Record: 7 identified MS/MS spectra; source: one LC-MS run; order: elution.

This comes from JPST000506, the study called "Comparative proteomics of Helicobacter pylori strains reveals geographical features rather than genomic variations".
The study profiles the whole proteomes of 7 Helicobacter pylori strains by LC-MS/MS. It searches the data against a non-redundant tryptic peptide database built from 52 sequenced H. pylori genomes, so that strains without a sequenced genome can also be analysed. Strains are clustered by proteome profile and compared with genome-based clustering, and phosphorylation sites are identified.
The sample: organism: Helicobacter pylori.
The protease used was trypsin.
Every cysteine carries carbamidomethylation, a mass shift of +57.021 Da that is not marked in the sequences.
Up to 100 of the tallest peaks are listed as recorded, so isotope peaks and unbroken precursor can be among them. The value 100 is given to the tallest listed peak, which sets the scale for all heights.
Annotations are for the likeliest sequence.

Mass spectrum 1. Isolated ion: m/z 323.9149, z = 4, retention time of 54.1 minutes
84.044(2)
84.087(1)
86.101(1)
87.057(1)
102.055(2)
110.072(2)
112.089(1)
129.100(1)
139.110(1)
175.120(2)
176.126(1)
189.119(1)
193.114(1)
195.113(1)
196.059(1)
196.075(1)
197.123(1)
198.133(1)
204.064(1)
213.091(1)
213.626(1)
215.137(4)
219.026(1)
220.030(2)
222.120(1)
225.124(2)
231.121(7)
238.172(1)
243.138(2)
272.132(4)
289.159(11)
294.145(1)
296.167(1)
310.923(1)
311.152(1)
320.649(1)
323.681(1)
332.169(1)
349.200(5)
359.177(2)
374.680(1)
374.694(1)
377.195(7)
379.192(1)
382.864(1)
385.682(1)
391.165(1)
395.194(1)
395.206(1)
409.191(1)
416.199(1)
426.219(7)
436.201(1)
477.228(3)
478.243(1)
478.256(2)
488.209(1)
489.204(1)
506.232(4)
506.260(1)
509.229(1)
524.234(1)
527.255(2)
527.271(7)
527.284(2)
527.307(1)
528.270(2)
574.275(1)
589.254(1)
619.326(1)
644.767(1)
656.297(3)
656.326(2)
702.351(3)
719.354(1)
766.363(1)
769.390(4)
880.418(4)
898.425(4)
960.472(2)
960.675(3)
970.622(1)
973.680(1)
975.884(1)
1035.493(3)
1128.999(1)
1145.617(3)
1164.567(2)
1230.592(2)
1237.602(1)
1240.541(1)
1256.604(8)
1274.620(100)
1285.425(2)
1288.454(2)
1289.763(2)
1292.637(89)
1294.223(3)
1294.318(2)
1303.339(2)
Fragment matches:
1292.637 → p
289.159 → y2
377.195 → b3-18
426.219 → y3
527.271 → y4
506.232 → b4-18
272.132 → y2-17
769.390 → y6
880.418 → y7-18
898.425 → y7
656.297 → y5
1035.493 → y8
1145.617 → y9-18
175.120 → y1
84.044 → immonium E-18
102.055 → a1
110.072 → immonium H
528.270 → y4 M+1
374.680 → b6-18(2+)
395.206 → b3
509.229 → y8-18(2+)
524.234 → b4
619.326 → b5-18
766.363 → b6
87.057 → immonium N
112.089 → immonium R-17
409.191 → y3-17
Matches:
1. EKHELETHNR	0.99
Modified residues: none; Mass error: +2.8 ppm; Protein match: Large ribosomal subunit protein uL6 (rplF, P56034); Location: 31-40

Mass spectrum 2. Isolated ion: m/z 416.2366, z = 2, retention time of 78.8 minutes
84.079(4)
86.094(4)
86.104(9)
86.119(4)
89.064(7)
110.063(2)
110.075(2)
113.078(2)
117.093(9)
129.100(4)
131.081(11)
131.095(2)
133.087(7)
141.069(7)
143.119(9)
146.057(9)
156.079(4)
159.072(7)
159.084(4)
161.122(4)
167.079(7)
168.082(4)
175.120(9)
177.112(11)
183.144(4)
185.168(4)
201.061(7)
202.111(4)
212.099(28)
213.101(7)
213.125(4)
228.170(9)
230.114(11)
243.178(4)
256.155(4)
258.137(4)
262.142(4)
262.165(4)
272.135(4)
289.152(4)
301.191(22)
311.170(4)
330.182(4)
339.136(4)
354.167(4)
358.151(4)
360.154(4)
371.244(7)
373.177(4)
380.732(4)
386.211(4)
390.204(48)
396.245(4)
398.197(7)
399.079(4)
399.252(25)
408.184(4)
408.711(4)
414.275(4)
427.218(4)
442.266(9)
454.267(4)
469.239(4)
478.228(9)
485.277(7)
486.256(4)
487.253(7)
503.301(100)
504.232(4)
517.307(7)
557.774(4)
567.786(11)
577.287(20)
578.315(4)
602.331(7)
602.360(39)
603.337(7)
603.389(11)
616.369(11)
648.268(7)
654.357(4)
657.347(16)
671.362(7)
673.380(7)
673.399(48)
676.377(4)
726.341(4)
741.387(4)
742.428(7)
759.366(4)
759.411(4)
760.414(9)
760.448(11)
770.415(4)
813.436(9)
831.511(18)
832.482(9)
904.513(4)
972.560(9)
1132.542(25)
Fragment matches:
503.301 → y4
390.204 → y3
673.399 → y6
602.360 → y5
212.099 → b3-18
657.347 → b7
131.081 → a2
230.114 → b3
760.448 → y7
175.120 → y1
442.266 → b5
141.069 → b2-18
159.072 → b2
213.101 → b3-18 M+1
485.277 → y4-18
742.428 → y7-18
86.094 → immonium L/I
202.111 → a3
272.135 → y2-17
289.152 → y2
311.170 → b4-18
373.177 → y3-17
380.732 → y7(2+)
414.275 → a5
486.256 → y4-17
Matches:
1. ASAVITNR	0.99
Modified residues: none; Mass error: -2.8 ppm; Protein match: Phosphoenolpyruvate synthase (ppsA, P56070); Location: 417-424

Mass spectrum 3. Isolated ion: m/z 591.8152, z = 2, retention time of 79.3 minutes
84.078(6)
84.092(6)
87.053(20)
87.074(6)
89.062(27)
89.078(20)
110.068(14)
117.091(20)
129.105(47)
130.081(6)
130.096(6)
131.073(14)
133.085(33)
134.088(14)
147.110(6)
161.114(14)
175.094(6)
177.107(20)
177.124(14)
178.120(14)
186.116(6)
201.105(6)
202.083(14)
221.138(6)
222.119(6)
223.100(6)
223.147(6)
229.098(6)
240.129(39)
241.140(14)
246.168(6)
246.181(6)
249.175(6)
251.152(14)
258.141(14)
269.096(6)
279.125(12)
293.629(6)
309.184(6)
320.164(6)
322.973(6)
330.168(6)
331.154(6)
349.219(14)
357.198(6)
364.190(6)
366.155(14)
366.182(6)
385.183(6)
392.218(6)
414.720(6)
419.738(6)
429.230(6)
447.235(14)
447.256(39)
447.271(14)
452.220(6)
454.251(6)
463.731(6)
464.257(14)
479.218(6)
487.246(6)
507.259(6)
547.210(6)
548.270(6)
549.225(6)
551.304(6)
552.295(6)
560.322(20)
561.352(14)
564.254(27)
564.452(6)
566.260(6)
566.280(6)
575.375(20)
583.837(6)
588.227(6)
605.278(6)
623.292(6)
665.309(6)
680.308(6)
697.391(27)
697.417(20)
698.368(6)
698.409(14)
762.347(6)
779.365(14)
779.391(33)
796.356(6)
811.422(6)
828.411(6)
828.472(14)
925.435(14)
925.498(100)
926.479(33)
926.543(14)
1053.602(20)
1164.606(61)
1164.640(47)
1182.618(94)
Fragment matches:
925.498 → y8
1182.618 → p
129.105 → y1-18
240.129 → b2-18
447.256 → y4
697.391 → y6
87.053 → immonium N
560.322 → y5
1053.602 → y9
110.068 → immonium H
258.141 → b2
366.155 → PMH internal
84.078 → immonium K-17
130.081 → y1-17
147.110 → y1
246.181 → y2
357.198 → KPM internal
414.720 → y7(2+)
429.230 → y4-18
452.220 → HISN internal
454.251 → y8-18(2+)
605.278 → b5-18
623.292 → b5
680.308 → PMHISN internal
811.422 → y7-17
828.411 → y7
Matches:
1. EKPMHISNVK	0.99
Modified residues: none; Mass error: -5.8 ppm; Protein match: Large ribosomal subunit protein uL24 (rplX, P56049); Location: 62-71

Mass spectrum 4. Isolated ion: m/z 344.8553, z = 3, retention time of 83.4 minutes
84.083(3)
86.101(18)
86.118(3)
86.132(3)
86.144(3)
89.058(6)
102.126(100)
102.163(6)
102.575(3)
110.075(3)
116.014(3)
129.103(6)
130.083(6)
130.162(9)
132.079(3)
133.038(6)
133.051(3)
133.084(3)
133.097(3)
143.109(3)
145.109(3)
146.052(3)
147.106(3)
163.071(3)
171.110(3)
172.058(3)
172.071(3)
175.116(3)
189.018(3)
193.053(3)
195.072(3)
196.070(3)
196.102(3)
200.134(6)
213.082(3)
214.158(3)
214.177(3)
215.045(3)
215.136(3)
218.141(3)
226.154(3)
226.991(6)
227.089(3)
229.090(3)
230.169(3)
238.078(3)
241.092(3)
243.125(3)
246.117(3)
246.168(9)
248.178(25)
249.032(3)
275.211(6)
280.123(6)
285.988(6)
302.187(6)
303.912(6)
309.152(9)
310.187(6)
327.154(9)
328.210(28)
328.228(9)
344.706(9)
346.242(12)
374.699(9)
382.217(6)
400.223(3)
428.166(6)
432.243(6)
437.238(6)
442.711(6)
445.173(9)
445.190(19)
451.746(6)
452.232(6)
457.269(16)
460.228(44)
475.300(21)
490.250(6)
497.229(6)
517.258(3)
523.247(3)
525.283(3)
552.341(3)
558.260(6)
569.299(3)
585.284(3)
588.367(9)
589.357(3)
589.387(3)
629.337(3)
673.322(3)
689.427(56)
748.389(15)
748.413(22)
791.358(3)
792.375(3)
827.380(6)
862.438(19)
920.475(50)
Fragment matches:
460.228 → y8(2+)
748.413 → y6
475.300 → y4
445.190 → b4
862.438 → y7
457.269 → y4-18
328.228 → y3-18
374.699 → y6(2+)
588.367 → y5
129.103 → y1-18
130.083 → y1-17
275.211 → y2
428.166 → b4-17
558.260 → b5
84.083 → immonium K-17
147.106 → y1
171.110 → b2
Matches:
1. LGNCLEAKK	0.99
Modified residues: only the fixed ones; Mass error: +0.7 ppm

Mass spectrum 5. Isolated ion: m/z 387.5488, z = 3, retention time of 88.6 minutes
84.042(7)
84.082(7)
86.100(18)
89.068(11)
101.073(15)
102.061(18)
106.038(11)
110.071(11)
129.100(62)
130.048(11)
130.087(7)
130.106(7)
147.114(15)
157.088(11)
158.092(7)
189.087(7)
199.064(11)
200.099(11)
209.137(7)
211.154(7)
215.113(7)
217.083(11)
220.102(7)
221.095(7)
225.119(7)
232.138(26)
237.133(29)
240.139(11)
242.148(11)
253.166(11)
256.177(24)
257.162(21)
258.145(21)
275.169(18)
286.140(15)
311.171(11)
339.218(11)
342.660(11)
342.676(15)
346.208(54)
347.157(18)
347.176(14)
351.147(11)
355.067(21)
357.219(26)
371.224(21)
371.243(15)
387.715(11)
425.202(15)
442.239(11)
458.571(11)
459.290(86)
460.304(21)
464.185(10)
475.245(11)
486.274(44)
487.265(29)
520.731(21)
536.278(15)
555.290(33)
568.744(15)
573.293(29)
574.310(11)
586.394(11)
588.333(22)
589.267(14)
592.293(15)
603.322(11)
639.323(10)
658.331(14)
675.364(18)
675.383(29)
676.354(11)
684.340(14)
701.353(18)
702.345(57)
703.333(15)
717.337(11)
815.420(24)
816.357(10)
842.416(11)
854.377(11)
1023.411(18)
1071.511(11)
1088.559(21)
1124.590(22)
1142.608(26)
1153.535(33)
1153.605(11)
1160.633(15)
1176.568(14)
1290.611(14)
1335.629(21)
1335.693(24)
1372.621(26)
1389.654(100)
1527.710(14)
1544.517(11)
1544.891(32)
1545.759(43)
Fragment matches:
459.290 → y4
129.100 → y1-18
702.345 → b6
346.208 → y3
486.274 → b4
555.290 → b5-18
573.293 → b5
357.219 → b3
256.177 → b2
815.420 → b7
588.333 → y5
257.162 → y2-18
258.145 → y2-17
275.169 → y2
675.364 → y6
101.073 → immonium Q
147.114 → y1
342.676 → b6-18(2+)
1160.633 → p
658.331 → y6-17
684.340 → b6-18
339.218 → b3-18
84.042 → immonium E-18
84.082 → immonium K-17
130.087 → y1-17
130.106 → y1-18 M+1
Matches:
1. RVTESELAQK	0.99
Modified residues: none; Mass error: +4.2 ppm; Protein match: CDP-diacylglycerol pyrophosphatase (cdh, Q9ZKX9); Location: 174-183

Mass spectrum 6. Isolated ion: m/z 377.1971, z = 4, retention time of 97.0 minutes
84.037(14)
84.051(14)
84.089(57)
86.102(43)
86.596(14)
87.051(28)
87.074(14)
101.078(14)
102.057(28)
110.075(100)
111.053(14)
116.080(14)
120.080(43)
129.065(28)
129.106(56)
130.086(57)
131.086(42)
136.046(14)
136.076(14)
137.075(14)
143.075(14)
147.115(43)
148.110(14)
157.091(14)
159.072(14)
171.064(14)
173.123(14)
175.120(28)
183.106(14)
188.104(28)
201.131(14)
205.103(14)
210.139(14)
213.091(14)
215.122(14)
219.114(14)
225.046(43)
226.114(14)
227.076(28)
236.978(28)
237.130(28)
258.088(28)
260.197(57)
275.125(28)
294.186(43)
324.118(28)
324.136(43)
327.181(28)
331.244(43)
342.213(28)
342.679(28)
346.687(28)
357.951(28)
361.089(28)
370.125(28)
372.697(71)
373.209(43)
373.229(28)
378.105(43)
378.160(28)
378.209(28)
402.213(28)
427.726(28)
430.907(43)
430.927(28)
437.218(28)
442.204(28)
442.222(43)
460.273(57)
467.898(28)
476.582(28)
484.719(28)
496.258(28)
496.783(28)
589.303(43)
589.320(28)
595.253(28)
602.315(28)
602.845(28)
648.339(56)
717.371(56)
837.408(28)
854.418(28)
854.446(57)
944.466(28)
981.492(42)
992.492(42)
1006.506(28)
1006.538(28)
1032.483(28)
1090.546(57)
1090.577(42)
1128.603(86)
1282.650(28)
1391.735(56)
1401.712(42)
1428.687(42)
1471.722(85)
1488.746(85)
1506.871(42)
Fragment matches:
110.075 → immonium H
372.697 → p-18(4+)
130.086 → y1-17
260.197 → y2
460.273 → y4
854.446 → y7
129.106 → y1-18
717.371 → y6
1391.735 → y12
147.115 → y1
331.244 → y3
430.907 → y11(3+)
1090.577 → y9
102.057 → immonium E
188.104 → a2
275.125 → a3
427.726 → y7(2+)
496.258 → y8(2+)
589.320 → y5
602.315 → y10(2+)
837.408 → y7-17
Matches:
1. NTSIVHHQEEALK	0.99
Modified residues: none; Mass error: -2.7 ppm; Protein match: Phosphoribosylamine--glycine ligase (purD, Q9ZK07); Location: 152-164

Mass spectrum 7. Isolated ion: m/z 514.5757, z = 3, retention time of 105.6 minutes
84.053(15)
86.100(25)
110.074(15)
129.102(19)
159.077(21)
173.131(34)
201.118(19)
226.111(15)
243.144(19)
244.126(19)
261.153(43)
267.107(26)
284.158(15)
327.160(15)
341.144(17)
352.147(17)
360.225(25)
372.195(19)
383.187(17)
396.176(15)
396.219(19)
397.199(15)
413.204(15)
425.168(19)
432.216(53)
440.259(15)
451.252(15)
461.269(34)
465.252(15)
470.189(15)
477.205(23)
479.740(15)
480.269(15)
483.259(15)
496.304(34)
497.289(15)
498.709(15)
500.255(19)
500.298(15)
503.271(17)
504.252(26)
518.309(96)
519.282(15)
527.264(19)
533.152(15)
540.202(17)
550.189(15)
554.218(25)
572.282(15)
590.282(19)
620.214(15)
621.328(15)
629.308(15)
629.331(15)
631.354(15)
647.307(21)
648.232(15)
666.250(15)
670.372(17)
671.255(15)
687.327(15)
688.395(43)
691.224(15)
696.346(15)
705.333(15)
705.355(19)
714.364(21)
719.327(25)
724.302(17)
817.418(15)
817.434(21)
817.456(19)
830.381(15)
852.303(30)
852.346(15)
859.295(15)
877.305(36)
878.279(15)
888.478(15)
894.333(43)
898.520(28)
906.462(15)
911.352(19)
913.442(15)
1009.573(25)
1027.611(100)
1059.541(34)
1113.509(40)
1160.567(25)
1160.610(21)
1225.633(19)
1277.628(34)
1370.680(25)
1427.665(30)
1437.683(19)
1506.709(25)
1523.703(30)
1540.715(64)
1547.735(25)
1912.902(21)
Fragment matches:
518.309 → y5
261.153 → y2
688.395 → y7
894.333 → b9-17
461.269 → y4
1427.665 → y14
360.225 → y3
1370.680 → y13
714.364 → y14(2+)
817.434 → y8
129.102 → y1-18
243.144 → y2-18
244.126 → y2-17
911.352 → b9
670.372 → y7-18
479.740 → y10-17(2+)
500.298 → y5-18
550.189 → b5-17
621.328 → y12(2+)
631.354 → y6
705.333 → y14-18(2+)
888.478 → y9
Matches:
1. NGEEHSAEGLGTVNK	0.99
Modified residues: none; Mass error: -4.2 ppm